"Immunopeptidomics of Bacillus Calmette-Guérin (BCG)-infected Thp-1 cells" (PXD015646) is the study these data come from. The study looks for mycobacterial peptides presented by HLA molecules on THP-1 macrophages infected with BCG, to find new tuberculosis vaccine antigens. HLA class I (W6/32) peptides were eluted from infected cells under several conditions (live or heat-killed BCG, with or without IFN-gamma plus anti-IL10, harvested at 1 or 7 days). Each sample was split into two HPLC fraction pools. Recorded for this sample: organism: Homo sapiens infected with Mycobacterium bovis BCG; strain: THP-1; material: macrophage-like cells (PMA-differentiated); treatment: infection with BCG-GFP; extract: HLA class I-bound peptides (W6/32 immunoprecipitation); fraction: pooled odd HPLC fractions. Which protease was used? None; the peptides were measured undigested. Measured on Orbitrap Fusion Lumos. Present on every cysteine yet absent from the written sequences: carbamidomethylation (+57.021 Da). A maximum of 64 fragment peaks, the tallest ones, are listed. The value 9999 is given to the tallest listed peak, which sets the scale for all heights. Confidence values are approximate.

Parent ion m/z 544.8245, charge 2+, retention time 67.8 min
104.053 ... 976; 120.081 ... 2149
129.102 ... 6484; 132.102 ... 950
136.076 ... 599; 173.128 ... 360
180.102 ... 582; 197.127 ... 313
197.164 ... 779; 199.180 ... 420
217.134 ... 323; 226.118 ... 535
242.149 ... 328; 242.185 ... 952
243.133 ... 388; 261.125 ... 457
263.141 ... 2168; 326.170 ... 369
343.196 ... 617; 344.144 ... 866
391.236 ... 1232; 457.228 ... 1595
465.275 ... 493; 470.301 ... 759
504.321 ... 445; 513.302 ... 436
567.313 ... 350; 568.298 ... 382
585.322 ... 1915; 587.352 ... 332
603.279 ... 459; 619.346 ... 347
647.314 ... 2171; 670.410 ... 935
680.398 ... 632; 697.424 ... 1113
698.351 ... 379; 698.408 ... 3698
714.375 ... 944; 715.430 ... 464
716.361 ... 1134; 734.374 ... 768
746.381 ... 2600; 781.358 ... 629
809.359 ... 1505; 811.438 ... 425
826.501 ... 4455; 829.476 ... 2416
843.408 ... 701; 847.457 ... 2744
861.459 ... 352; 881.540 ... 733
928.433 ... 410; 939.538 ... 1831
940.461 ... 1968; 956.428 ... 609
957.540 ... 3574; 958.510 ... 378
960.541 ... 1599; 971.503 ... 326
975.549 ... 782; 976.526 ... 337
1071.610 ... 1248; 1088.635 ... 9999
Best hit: KLLDDIKML
Confidence: very high, 99%
Molecular formula: C49H89N11O14S; Cleavages seen: 8 of 8; Protein: Syntaxin-binding protein 3 (STXBP3, O00186); Location: 571-579; Neutral mass: 1087.634 Da; Order not shown by the fragments: none
Marked peaks: immonium M = 104.053 | y1 = 132.102 | b2 = 242.185 | y2 = 263.141 | int. LDD = 344.144 | y3 = 391.236 | int. LLDD = 457.228 | b4 = 470.301 | y4 = 504.321 | b5-H2O = 567.313 | b5-NH3 = 568.298 | b5 = 585.322 | y5 = 619.346 | a6 = 670.410 | b6-H2O = 680.398 | b6 = 698.408 | y6-H2O = 716.361 | y6 = 734.374 | b7 = 826.501 | y7 = 847.457 | b8-H2O = 939.538 | b8 = 957.540 | y8 = 960.541 | p = 1088.635